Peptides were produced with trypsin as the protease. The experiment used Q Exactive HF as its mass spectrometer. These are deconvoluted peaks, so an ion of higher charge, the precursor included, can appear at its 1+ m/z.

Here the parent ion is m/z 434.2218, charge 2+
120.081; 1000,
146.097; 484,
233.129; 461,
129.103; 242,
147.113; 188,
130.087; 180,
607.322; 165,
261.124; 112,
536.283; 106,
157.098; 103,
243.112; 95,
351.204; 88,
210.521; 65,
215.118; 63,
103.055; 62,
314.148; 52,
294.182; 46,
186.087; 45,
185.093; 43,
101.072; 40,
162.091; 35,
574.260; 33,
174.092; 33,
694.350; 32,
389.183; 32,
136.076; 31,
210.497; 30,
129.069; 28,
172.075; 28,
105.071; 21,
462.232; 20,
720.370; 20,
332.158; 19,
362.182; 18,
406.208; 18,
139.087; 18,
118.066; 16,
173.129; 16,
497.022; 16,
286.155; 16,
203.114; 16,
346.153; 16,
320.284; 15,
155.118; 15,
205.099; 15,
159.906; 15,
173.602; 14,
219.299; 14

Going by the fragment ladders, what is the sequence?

A precursor at m/z 434.2218 with charge 2+ means a neutral mass of 866.429 Da.

y ladder as read from the C-terminus, with water plus a proton (19.018) as the base:
y1 147.113: +128.095 = K
y2 294.182: +147.069 = F
y3 351.204: +57.022 = G
y5 536.283: +185.079 = tentatively A + N, or G + Q, order unknown
y6 607.322: +71.039 = A
y7 694.350: +87.028 = S
MH+ minus the last y ion: 173.09 = F with the terminal +26.02

b-ion ladder, read starting at the N-terminus, from a single proton (1.007):
b1 174.092: +173.085 = F with the terminal +26.02
b2 261.124: +87.032 = S
b3 332.158: +71.034 = A
b4 389.183: +57.025 = G
b6 574.260: +185.077 = tentatively A + N, or G + Q, order unknown
Subtract the last b ion from the whole peptide (MH+, less water): 275.17 = tentatively F + K, order unknown

Across the two ladders, b 389.183 to the complement of y 351.204: 128.06 = Q

The peptide in the match is [+26.0157]-FSAGQGFK, at 866.429 Da by calculation.

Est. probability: 90%
Annotated peaks: 101.072 immonium Q; 120.081 immonium F; 129.103 y1-H2O; 130.087 y1-NH3; 146.097 a1; 147.113 y1; 174.092 b1; 186.087 int GQ; 205.099 int GF; 233.129 a2; 243.112 b2-H2O; 261.124 b2; 294.182 y2; 314.148 b3-H2O; 332.158 b3; 351.204 y3; 389.183 b4; 462.232 y4-NH3; 536.283 y5; 574.260 b6; 607.322 y6; 694.350 y7